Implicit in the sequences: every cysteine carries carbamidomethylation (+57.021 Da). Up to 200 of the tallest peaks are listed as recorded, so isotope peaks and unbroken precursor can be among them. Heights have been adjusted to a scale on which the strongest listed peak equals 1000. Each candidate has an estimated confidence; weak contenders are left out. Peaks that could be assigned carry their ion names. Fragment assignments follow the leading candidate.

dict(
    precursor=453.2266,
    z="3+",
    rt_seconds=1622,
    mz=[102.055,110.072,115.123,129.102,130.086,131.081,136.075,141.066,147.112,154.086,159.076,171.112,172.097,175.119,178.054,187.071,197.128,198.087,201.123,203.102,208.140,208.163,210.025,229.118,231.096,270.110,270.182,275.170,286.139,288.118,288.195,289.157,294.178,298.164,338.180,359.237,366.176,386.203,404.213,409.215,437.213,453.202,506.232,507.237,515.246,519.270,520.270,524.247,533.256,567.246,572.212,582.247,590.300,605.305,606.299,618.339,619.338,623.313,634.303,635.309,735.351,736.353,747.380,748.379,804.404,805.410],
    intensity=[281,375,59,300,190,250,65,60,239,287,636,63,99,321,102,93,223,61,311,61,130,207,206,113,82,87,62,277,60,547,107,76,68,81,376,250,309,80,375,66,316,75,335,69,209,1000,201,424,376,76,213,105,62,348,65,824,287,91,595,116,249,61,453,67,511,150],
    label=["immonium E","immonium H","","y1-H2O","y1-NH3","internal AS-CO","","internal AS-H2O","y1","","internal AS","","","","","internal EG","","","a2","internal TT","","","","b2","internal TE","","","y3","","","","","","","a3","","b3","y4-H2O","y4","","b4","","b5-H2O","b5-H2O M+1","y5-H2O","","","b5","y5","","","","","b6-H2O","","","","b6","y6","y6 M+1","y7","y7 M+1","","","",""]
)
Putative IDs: {"DLHASVTTEEGAK": "99%"}
PTMs: none; Chemical formula: C56H92N16O23; Calculated mass: 1356.6521 Da; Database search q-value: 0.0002; Protein: Fe-S cluster assembly ATP-binding protein (RAM_14390, A0A9R0U870); Protein's organism: Amycolatopsis mediterranei; Measured neutral mass: 1356.658 Da

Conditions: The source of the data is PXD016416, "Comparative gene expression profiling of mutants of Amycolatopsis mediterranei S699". Derived from Amycolatopsis mediterranei S699. Proteins were subjected to digestion with trypsin. Source instrument: Q Exactive.